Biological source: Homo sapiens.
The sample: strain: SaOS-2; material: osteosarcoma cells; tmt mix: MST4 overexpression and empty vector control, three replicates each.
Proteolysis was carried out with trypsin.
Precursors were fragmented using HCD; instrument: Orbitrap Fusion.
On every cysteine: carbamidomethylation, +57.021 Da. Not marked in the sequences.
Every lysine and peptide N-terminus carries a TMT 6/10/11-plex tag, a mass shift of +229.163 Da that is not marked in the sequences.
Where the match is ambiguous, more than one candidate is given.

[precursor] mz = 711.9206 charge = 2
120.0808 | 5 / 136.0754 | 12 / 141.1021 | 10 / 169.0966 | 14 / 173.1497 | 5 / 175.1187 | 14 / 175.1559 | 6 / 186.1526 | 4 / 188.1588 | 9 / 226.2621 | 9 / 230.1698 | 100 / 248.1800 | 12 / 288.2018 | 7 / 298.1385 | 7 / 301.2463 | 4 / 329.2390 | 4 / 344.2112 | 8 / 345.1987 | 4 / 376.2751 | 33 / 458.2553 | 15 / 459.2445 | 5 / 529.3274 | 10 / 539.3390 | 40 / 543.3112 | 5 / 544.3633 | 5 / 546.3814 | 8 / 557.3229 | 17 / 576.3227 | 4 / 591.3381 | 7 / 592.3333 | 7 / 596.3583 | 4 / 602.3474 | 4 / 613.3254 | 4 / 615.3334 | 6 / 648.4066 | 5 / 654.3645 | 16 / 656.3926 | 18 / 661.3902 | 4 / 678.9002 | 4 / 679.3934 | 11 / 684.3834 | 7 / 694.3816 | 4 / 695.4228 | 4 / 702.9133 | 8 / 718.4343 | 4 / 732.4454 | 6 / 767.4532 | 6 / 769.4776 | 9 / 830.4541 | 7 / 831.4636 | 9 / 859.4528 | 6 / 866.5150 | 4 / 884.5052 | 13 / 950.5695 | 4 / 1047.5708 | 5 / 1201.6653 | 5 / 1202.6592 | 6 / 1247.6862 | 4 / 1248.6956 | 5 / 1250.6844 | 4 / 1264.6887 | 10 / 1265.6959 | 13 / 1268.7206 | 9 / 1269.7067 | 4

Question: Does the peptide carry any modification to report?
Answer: Yes, it has deamidation on N6.

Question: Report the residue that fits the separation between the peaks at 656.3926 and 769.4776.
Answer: The two peaks differ by 113.0850; this matches leucine or isoleucine (L/I), residue mass 113.0841.

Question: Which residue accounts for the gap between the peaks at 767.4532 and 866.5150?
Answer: A residue mass of 99.0684, that of valine (V), matches the observed gap of 99.0618.

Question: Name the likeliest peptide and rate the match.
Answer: NNVVIN[Deamidated]YK 0.99

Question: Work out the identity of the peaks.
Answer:
| m/z | ion |
|---|---|
| 136.0754 | Imm-Y |
| 230.1698 | tag ion |
| 344.2112 | b1 |
| 376.2751 | y1 |
| 458.2553 | b2 |
| 529.3274 | a3 |
| 539.3390 | y2 |
| 557.3229 | b3 |
| 654.3645 | y3 |
| 656.3926 | b4 |
| 702.9133 | parent-18^2+ |
| 767.4532 | y4 |
| 769.4776 | b5 |
| 866.5150 | y5 |
| 884.5052 | b6 |
| 1047.5708 | b7 |

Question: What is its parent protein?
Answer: Pre-mRNA-processing-splicing factor 8 (PRPF8, Q6P2Q9), residues 1013 to 1020.

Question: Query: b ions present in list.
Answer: b1, b2, b3, b4, b5, b6 and b7.

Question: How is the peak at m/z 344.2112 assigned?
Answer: At m/z 344.2112: b1, corresponding to the first residue (N), charge 1+.